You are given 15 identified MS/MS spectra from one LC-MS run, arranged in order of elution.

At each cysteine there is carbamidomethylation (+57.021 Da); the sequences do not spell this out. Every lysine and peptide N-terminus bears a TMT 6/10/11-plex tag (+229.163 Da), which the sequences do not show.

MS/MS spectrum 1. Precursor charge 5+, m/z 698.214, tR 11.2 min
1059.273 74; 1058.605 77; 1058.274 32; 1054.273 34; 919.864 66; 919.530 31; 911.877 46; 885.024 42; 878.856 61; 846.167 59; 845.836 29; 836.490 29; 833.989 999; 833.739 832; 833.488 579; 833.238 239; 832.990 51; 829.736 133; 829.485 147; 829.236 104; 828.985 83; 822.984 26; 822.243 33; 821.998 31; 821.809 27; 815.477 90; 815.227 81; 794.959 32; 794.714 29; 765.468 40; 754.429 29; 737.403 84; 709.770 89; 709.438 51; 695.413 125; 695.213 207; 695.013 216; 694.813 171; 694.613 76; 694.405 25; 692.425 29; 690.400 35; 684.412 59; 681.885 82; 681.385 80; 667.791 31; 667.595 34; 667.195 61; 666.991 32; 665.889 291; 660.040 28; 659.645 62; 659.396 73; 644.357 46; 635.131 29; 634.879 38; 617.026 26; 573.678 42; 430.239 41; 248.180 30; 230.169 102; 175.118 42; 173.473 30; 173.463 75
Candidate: GSKPPVKEEEKPSGPAVVPARPASR
Match confidence: good, 90%
Other possibilities: -
Interpreted peaks:
695.013 → parent-17(5+)+i
695.213 → parent-17(5+)+2i
694.813 → parent-17(5+)
695.413 → parent-17(5+)+3i
230.169 → whole tag
709.770 → b11(3+)+i
737.403 → y7-17
681.885 → y14(2+)+i
681.385 → y14(2+)
694.613 → parent-18(5+)
919.864 → y22(3+)+i
878.856 → b17(3+)
846.167 → b16(3+)+i
709.438 → b11(3+)
911.877 → b18(3+)
175.118 → y1
885.024 → b10(2+)
573.678 → y15(3+)
430.239 → y4
919.530 → y22(3+)
754.429 → y7
845.836 → b16(3+)
821.809 → y19(3+)

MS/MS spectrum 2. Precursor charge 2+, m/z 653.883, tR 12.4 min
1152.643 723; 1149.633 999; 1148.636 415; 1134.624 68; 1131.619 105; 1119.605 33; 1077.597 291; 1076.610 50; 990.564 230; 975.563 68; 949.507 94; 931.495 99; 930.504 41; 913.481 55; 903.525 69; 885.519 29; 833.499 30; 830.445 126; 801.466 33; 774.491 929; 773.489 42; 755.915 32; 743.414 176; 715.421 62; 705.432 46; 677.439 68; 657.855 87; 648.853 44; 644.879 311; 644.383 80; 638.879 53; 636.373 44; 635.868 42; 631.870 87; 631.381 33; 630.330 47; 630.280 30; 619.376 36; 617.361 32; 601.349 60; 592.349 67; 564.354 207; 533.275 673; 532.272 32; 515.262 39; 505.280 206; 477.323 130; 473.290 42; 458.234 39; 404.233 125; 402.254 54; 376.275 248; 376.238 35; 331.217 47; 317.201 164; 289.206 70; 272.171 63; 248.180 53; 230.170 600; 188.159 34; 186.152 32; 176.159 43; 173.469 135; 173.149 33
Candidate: SSEPLSTK
Match confidence: firm, 99%
Other possibilities: -
Interpreted peaks:
774.491 → y5
533.275 → b3
230.170 → whole tag
644.879 → parent-18(2+)
376.275 → y1
990.564 → y7
564.354 → y3
505.280 → a3
743.414 → b5
317.201 → b1
477.323 → y2
830.445 → b6
404.233 → b2
931.495 → b7
289.206 → a1
903.525 → y6
677.439 → y4
715.421 → a5
913.481 → b7-18
630.330 → b4
515.262 → b3-18
376.238 → a2
885.519 → y6-18
Likely co-fragmented peptide: TAAQISEK, 2+, precursor 653.39. Ions: b2 402.254, b3 473.290, y3 592.349, b4 601.349, y4 705.432, b6 801.466, b7 930.504, y7 975.563

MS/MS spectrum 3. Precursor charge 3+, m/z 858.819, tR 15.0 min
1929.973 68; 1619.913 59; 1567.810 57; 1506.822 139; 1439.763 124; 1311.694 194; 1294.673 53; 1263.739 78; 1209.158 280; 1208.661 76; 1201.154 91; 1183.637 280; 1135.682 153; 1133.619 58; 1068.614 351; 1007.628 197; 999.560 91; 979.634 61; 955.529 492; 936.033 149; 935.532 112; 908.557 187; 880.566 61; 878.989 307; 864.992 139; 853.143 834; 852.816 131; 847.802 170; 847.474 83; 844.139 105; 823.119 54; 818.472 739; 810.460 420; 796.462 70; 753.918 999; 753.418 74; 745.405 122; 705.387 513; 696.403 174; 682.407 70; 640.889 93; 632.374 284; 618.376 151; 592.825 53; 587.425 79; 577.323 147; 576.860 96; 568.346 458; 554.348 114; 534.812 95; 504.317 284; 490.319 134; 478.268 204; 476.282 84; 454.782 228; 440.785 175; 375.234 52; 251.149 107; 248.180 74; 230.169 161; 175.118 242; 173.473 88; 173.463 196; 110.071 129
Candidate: KTGYVQQQDLHLQTTTVR
Match confidence: firm, 99%
Other possibilities: -
Interpreted peaks:
753.918 → b9(2+)
853.143 → parent-17(3+)
818.472 → y7
705.387 → y6
955.529 → y8
568.346 → b6(2+)
810.460 → b10(2+)
1068.614 → y9
878.989 → b11(2+)
504.317 → b5(2+)
632.374 → b7(2+)
1183.637 → y10
175.118 → y1
454.782 → b4(2+)
478.268 → y8(2+)
1007.628 → b5
1311.694 → y11
908.557 → b4
696.403 → b8(2+)
230.169 → whole tag
1135.682 → b6
936.033 → b12(2+)+i
577.323 → y5
1506.822 → b9
852.816 → parent-18(3+)
110.071 → imm H
1439.763 → y12
745.405 → b9-17(2+)
935.532 → b12(2+)
251.149 → internal-LH
534.812 → y9(2+)
999.560 → b13(2+)
476.282 → y4
587.425 → b1
1263.739 → b7
979.634 → a5
880.566 → a4
1619.913 → b10
1567.810 → y13
1294.673 → y11-17
375.234 → y3

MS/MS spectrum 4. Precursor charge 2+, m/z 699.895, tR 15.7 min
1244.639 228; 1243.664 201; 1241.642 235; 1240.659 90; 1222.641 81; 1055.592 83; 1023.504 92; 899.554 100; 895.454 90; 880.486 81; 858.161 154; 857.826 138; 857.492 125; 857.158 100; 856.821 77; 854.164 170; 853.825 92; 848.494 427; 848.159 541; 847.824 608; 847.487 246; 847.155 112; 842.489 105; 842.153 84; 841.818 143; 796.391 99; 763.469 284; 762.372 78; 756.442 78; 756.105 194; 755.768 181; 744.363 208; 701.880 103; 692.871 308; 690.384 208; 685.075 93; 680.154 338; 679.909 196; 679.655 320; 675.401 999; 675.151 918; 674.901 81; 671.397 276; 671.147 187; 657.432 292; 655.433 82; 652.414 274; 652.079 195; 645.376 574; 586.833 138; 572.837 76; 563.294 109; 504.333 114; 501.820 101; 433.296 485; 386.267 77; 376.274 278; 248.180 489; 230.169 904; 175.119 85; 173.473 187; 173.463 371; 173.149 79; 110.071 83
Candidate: GTCTFVQK
Match confidence: good, 85%
Other possibilities: another sequence or form [speculative, 15%]
Interpreted peaks:
230.169 → whole tag
376.274 → y1
504.333 → y2
796.391 → b5
1023.504 → b7
895.454 → b6

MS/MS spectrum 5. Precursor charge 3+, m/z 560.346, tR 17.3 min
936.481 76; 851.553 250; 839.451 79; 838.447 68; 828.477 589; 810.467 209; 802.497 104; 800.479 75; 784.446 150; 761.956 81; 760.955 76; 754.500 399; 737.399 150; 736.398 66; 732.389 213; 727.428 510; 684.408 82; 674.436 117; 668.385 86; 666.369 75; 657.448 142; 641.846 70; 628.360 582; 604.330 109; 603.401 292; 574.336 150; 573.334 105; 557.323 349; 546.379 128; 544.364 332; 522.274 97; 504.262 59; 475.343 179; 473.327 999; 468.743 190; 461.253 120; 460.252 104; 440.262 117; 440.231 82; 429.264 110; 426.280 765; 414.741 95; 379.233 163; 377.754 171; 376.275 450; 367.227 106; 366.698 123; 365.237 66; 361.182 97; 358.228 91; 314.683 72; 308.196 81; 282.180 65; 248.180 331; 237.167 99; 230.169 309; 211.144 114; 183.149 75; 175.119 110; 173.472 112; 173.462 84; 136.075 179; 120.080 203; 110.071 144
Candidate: QAQAVTPPLAPK
Match confidence: firm, 99%
Other possibilities: -
Interpreted peaks:
473.327 → y2
426.280 → y6(2+)
828.477 → b6
628.360 → b4
727.428 → b5
376.275 → y1
754.500 → y5
557.323 → b3
544.364 → y3
230.169 → whole tag
851.553 → y6
810.467 → b6-18
377.754 → y5(2+)
379.233 → internal-PPLA
657.448 → y4
211.144 → internal-PL
429.264 → b2
237.167 → y2(2+)
358.228 → b1
308.196 → internal-PPL
183.149 → internal-PL-28
800.479 → a6
282.180 → internal-PLA
Likely co-fragmented peptide: M[Oxidation]VQQFGAAGAVK, 3+, precursor 560.99. Ions: y2 475.343, y3 546.379, y4 603.401, b3 604.330, y5 674.436, b4 732.389, y7 802.497, b6 936.481

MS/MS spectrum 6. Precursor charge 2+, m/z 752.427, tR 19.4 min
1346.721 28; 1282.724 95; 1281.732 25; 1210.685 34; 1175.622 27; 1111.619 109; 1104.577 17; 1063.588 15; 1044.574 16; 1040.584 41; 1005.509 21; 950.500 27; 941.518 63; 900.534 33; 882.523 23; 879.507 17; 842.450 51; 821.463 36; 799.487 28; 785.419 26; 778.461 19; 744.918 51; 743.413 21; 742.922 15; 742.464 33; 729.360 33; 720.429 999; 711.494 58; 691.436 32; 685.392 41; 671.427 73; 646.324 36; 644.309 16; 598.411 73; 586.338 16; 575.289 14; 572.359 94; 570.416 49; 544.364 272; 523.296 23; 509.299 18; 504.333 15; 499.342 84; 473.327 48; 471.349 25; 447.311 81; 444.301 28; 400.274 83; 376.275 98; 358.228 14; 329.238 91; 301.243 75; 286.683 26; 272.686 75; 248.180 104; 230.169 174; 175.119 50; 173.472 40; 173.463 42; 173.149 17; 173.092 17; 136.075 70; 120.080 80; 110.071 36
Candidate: VAVVLM[Oxidation]AGGQGTR
Match confidence: firm, 99%
Other possibilities: -
Interpreted peaks:
720.429 → parent-64(2+)
230.169 → whole tag
1111.619 → y12-64
329.238 → b1
499.342 → b3
400.274 → b2
301.243 → a1
598.411 → b4
941.518 → y10-64
711.494 → b5
842.450 → y9-64
175.119 → y1
570.416 → a4
1040.584 → y11-64
646.324 → y7
1210.685 → b11-18
729.360 → y8-64
1175.622 → y12
471.349 → a3
1005.509 → y10
1104.577 → y11
575.289 → y6

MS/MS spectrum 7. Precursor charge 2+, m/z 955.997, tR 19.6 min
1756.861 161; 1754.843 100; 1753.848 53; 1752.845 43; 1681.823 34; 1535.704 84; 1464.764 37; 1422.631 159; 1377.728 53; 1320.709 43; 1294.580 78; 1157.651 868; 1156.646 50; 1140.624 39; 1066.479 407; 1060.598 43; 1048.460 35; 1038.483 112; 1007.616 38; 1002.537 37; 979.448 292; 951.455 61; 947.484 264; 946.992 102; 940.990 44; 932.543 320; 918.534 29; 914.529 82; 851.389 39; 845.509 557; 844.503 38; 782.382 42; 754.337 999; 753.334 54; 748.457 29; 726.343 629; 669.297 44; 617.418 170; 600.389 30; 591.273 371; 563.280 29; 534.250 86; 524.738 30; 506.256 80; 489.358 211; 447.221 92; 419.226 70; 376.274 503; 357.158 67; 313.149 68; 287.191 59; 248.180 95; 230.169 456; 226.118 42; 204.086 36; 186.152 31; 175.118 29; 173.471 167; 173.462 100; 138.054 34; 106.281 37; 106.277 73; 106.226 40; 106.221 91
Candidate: GCSGYPQSPMQIK
Match confidence: firm, 99%
Other possibilities: -
Interpreted peaks:
754.337 → b5
1157.651 → y8
726.343 → a5
845.509 → y5
376.274 → y1
230.169 → whole tag
1066.479 → b8
591.273 → b4
932.543 → y6
979.448 → b7
947.484 → parent-17(2+)
489.358 → y2
617.418 → y3
1422.631 → b11
1038.483 → a8
946.992 → parent-18(2+)
447.221 → b2
534.250 → b3
1535.704 → b12
914.529 → y6-18
506.256 → a3
1294.580 → b10
419.226 → a2
313.149 → internal-PQS
357.158 → internal-PMQ
951.455 → a7
287.191 → b1
1377.728 → y10
669.297 → internal-PQSPMQ
1320.709 → y9
1060.598 → y7
226.118 → internal-PQ
1140.624 → y8-17
851.389 → b6
1464.764 → y11
1048.460 → b8-18
600.389 → y3-17
748.457 → y4
563.280 → a4

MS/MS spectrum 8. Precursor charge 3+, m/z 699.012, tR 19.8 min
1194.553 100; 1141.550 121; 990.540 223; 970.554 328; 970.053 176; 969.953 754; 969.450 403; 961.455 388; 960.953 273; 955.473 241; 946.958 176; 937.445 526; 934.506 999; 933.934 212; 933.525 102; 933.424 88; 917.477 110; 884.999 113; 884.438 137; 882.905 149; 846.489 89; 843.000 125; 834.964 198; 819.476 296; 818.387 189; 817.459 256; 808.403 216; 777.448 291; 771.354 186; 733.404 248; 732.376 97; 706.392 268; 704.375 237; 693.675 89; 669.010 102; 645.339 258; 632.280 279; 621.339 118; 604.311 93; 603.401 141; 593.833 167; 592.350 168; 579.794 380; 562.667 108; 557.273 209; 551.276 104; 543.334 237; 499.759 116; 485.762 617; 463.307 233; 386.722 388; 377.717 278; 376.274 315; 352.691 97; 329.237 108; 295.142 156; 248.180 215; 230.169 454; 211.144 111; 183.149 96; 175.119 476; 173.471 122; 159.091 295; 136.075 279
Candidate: TEGGAYEWAIRPCAER
Match confidence: firm, 99%
Other possibilities: -
Interpreted peaks:
937.445 → b7
175.119 → y1
230.169 → whole tag
961.455 → b15(2+)+i
579.794 → y9(2+)
159.091 → imm W
136.075 → imm Y
632.280 → y5
960.953 → b15(2+)
645.339 → b5
955.473 → y8-17
808.403 → b6
818.387 → y14(2+)
771.354 → y6-17
882.905 → y15(2+)
884.438 → y7-17
1141.550 → y9-17
1194.553 → b9
732.376 → b11(2+)

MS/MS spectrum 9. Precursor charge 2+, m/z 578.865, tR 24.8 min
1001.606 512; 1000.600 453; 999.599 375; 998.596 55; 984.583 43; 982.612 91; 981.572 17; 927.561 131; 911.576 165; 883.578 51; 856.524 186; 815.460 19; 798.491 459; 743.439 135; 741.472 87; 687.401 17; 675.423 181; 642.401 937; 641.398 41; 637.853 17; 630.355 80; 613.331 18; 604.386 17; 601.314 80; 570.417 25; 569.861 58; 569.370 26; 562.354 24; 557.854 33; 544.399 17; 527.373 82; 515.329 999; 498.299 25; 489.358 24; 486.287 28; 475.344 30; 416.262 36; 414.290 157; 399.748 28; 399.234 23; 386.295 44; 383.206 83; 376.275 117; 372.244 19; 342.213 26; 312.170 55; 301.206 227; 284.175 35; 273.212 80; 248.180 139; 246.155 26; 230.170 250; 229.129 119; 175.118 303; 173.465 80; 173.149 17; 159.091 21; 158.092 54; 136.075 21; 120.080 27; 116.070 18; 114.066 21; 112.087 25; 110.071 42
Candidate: AILDVGLAR
Match confidence: firm, 99%
Other possibilities: -
Interpreted peaks:
515.329 → y5
642.401 → b4
798.491 → b6
175.118 → y1
230.170 → whole tag
301.206 → b1
856.524 → y8
911.576 → b7
414.290 → b2
743.439 → y7
229.129 → y2-17
982.612 → b8
741.472 → b5
527.373 → b3
273.212 → a1
630.355 → y6
569.861 → parent-18(2+)
158.092 → y1-17
883.578 → a7
386.295 → a2
416.262 → y4
246.155 → y2
342.213 → y3-17
112.087 → imm R-17
498.299 → y5-17
399.234 → y4-17
613.331 → y6-17

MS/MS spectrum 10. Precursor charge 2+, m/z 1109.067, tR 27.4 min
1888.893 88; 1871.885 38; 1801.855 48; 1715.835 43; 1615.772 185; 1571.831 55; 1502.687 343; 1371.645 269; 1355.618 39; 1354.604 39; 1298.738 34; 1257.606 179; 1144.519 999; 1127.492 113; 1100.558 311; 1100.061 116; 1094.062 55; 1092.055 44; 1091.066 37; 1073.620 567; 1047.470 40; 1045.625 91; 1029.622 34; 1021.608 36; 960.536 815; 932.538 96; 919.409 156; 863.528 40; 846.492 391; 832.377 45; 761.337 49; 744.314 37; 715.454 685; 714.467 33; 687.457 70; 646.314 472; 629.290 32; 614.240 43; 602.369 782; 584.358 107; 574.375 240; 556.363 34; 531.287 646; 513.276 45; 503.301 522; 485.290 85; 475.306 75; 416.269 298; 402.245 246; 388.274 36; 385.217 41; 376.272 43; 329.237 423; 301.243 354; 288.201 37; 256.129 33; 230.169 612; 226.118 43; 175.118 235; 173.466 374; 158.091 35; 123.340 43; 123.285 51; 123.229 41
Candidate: VSSVIMNLPQSADDEGGLR
Match confidence: firm, 99%
Other possibilities: -
Interpreted peaks:
1144.519 → y11
960.536 → b7
602.369 → b4
715.454 → b5
531.287 → y5
230.169 → whole tag
1073.620 → b8
503.301 → b3
646.314 → y6
329.237 → b1
846.492 → b6
301.243 → a1
1502.687 → y14
1100.558 → parent-17(2+)
416.269 → b2
1371.645 → y13
402.245 → y4
574.375 → a4
175.118 → y1
1615.772 → y15
1257.606 → y12
919.409 → y9
1100.061 → parent-18(2+)
1127.492 → y11-17
584.358 → b4-18
932.538 → a7
1045.625 → a8
1888.893 → y18
485.290 → b3-18
475.306 → a3
687.457 → a5
1571.831 → b13
761.337 → y7
1801.855 → y17
513.276 → y5-18
832.377 → y8
226.118 → internal-PQ
614.240 → internal-PQSADD
385.217 → y4-17
1047.470 → y10
1871.885 → y18-17
744.314 → y7-17
288.201 → y2
388.274 → a2
158.091 → y1-17
1298.738 → b10
629.290 → y6-17

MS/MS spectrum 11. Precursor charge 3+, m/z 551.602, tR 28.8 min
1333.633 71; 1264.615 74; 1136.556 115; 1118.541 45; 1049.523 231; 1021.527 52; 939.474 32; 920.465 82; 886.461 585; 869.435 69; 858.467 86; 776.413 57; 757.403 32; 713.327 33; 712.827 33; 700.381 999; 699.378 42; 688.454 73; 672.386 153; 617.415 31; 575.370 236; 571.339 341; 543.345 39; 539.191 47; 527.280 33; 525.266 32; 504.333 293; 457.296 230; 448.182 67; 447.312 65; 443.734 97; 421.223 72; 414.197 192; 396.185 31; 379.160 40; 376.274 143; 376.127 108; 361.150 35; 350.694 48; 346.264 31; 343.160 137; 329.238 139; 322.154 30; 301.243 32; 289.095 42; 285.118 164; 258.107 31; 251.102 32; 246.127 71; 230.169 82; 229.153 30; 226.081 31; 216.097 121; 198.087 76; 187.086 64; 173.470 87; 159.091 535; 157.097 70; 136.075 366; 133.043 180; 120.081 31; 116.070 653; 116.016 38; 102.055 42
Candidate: VQNEWYSQCIP
Match confidence: firm, 99%
Other possibilities: -
Interpreted peaks:
700.381 → b4
116.070 → y1
886.461 → b5
159.091 → imm W
136.075 → imm Y
571.339 → b3
1049.523 → b6
457.296 → b2
133.043 → imm C(cam)
672.386 → a4
329.238 → b1
216.097 → internal-SQ
1136.556 → b7
376.127 → internal-SQC
858.467 → a5
230.169 → whole tag
198.087 → internal-SQ-18
1264.615 → b8
869.435 → b5-17
1021.527 → a6
539.191 → internal-YSQC
1118.541 → b7-18
289.095 → internal-QC
102.055 → imm E
379.160 → internal-YSQ
543.345 → a3
361.150 → internal-YSQ-18
251.102 → internal-YS
301.243 → a1
229.153 → y2

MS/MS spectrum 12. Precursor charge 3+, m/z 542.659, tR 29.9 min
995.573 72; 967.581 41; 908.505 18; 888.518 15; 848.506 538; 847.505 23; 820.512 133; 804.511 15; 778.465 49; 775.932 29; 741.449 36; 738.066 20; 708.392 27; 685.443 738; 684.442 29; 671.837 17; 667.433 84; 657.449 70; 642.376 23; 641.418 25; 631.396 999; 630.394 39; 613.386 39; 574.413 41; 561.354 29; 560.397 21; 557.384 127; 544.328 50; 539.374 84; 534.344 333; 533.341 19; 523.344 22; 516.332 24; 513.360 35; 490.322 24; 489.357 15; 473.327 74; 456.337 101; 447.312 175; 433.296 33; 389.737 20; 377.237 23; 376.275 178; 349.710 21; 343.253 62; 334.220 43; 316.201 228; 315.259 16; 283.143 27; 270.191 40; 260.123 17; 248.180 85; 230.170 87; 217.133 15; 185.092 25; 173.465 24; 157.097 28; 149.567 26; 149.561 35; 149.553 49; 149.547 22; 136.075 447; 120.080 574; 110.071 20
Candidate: LLTQYFPSAK
Match confidence: firm, 99%
Other possibilities: -
Interpreted peaks:
631.396 → y4
685.443 → b4
120.080 → imm F
848.506 → b5
136.075 → imm Y
534.344 → y3
316.201 → y4(2+)
376.275 → y1
447.312 → y2
820.512 → a5
557.384 → b3
456.337 → b2
230.170 → whole tag
667.433 → b4-18
539.374 → b3-18
995.573 → b6
657.449 → a4
343.253 → b1
778.465 → y5
967.581 → a6
613.386 → y4-18
157.097 → internal-PS-28
185.092 → internal-PS
516.332 → y3-18
389.737 → y5(2+)
315.259 → a1

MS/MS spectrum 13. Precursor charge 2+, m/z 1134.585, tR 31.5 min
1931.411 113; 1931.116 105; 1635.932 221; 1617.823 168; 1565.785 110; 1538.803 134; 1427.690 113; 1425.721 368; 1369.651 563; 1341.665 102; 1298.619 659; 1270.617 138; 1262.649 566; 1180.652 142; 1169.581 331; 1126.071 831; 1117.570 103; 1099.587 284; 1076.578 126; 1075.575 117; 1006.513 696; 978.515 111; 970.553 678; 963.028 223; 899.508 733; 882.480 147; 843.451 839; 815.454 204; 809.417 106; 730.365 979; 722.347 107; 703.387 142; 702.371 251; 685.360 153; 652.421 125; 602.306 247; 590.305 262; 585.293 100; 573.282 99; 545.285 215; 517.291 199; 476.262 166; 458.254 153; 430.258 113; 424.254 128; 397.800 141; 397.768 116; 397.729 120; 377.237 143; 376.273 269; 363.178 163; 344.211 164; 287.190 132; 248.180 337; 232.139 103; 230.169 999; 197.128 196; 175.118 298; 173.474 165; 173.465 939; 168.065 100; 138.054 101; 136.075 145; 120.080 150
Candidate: GGNSGQLYYEAPVLNIMGR
Match confidence: firm, 99%
Other possibilities: -
Interpreted peaks:
230.169 → whole tag
730.365 → b6
843.451 → b7
1126.071 → parent-17(2+)
899.508 → y8
1006.513 → b8
970.553 → y9
1298.619 → b10
1262.649 → y11
1369.651 → b11
1425.721 → y12
1169.581 → b9
175.118 → y1
1099.587 → y10
590.305 → y5
702.371 → a6
602.306 → b5
545.285 → b4
815.454 → a7
517.291 → a4
197.128 → internal-PV
476.262 → y4
344.211 → b2
363.178 → y3
458.254 → b3
882.480 → y8-17
136.075 → imm Y
703.387 → y6
1270.617 → a10
1538.803 → y13
287.190 → b1
424.254 → internal-PVLN
430.258 → a3
978.515 → a8
1565.785 → b13
232.139 → y2
1341.665 → a11
573.282 → y5-17

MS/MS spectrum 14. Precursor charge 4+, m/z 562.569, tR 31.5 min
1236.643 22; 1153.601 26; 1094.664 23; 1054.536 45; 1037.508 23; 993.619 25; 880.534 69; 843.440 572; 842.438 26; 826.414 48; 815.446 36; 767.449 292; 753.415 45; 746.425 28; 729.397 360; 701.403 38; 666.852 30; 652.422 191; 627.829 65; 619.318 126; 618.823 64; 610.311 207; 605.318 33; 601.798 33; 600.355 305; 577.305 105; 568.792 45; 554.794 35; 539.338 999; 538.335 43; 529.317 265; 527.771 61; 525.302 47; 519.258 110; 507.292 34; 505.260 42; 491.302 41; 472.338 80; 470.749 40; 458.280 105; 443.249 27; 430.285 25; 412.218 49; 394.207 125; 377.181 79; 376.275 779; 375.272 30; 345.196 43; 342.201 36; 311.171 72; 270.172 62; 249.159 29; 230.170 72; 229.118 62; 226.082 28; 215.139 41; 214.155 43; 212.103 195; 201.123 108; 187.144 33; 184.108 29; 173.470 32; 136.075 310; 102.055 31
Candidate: DIAAENPNVTLIDLYK
Match confidence: firm, 99%
Other possibilities: -
Interpreted peaks:
539.338 → y2
376.275 → y1
843.440 → b6
729.397 → b5
136.075 → imm Y
600.355 → b4
767.449 → y4
529.317 → b3
212.103 → internal-NP
652.422 → y3
201.123 → internal-VT
458.280 → b2
311.171 → internal-PNV
230.170 → whole tag
880.534 → y5
270.172 → y2(2+)
229.118 → internal-ID
412.218 → internal-PNVT
826.414 → b6-17
525.302 → internal-PNVTL
1054.536 → b8
345.196 → b1
215.139 → internal-TL
701.403 → a5
342.201 → internal-LID
815.446 → a6
187.144 → internal-TL-28
102.055 → imm E
184.108 → internal-NP-28
443.249 → internal-TLID
1153.601 → b9
993.619 → y6
430.285 → a2
1037.508 → b8-17
1094.664 → y7
1236.643 → b10-18

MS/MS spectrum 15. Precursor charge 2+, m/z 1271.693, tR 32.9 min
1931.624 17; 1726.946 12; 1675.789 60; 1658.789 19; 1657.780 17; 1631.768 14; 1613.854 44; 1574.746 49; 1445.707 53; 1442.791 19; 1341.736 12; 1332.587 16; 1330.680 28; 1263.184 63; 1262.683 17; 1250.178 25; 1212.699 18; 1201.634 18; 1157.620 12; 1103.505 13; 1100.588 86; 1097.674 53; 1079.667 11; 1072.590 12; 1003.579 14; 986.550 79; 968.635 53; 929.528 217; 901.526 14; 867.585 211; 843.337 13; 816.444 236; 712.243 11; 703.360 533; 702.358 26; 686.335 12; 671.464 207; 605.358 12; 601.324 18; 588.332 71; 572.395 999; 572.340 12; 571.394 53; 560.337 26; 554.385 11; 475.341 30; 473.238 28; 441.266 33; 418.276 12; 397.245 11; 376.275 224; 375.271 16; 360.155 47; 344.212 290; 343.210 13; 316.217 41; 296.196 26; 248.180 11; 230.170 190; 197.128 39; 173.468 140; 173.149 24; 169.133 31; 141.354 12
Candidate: NPFDILGNTEDETPVVPVK
Match confidence: firm, 99%
Other possibilities: -
Interpreted peaks:
572.395 → y3
703.360 → b4
344.212 → b1
816.444 → b5
376.275 → y1
929.528 → b6
867.585 → y6
671.464 → y4
230.170 → whole tag
1100.588 → b8
986.550 → b7
588.332 → b3
1263.184 → parent-17(2+)
1675.789 → b13
1097.674 → y8
1445.707 → b11
968.635 → y7
1574.746 → b12
360.155 → internal-PFD
1613.854 → y13
316.217 → a1
197.128 → internal-PV
441.266 → b2
169.133 → internal-PV-28
475.341 → y2
1330.680 → b10
473.238 → internal-PFDI
560.337 → a3
296.196 → internal-PVV
1442.791 → y11
1658.789 → b13-18+i
1201.634 → b9
1212.699 → y9
1262.683 → parent-18(2+)
1657.780 → b13-18
901.526 → a6
686.335 → b4-17
1072.590 → a8
1726.946 → y14
1341.736 → y10
1079.667 → y8-18
554.385 → y3-18
397.245 → internal-TPVV

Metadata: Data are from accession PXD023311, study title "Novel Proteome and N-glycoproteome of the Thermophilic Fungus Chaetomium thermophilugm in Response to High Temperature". The sample was obtained from Thermochaetoides thermophila. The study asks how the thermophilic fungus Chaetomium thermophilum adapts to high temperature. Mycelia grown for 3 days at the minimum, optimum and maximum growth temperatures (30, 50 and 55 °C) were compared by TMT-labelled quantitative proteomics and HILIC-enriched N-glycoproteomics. Enzyme used for proteolysis: trypsin. Measured on Q Exactive Plus (HCD).